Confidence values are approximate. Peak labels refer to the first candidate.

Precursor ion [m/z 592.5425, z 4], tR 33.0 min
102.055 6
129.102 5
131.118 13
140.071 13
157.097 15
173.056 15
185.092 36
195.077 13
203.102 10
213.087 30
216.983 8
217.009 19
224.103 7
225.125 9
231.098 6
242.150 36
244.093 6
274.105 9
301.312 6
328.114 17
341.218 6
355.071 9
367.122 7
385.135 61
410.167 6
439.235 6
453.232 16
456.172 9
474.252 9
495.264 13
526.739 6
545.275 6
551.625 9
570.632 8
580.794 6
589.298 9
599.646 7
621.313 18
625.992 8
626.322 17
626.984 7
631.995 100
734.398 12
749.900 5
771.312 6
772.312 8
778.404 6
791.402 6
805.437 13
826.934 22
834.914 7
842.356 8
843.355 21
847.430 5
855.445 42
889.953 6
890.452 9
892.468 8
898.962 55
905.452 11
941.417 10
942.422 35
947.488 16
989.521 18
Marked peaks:
102.055 → a1+
129.102 → y1-H2O+
157.097 → internal PS-CO
173.056 → internal DG
185.092 → internal PS
203.102 → a2+
213.087 → b2-H2O+
231.098 → b2+
244.093 → internal DGA
274.105 → internal TDG
328.114 → b3-H2O+
385.135 → b4-H2O+
456.172 → b5-H2O+
495.264 → y10++
551.625 → y16+++
570.632 → y17+++
599.646 → y18+++
621.313 → y6+
631.995 → y19+++
734.398 → y7+
749.900 → y14++
778.404 → y15++
805.437 → y8+
826.934 → y16++
855.445 → y17++
889.953 → y18-H2O++
890.452 → y18-NH3++
892.468 → y9+
898.962 → y18++
947.488 → y19++
989.521 → y10+
Interpretation: ETDGAPSGPGPRQQPSALCARGSK
Match probability: 99%
Runners-up: nothing close
Modifications: none | Elemental formula: C96H159N33O35S | Error: +0.5 ppm | Bond coverage: 12 of 23 | From protein: Centriole, cilia and spindle-associated protein (Ccsap, Q8QZT2) | Residues: 123-146 | Species: Mus musculus | Observed mass: 2366.141 Da

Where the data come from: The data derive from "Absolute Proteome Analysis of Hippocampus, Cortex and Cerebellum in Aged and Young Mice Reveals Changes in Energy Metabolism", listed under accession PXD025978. The sample derives from Mus musculus. The sample: strain: C57BL/10J; extract: SDS lysate, MED FASP LysC and trypsin digest. The proteins had been digested by trypsin. Instrument: Q Exactive HF; fragmentation: HCD.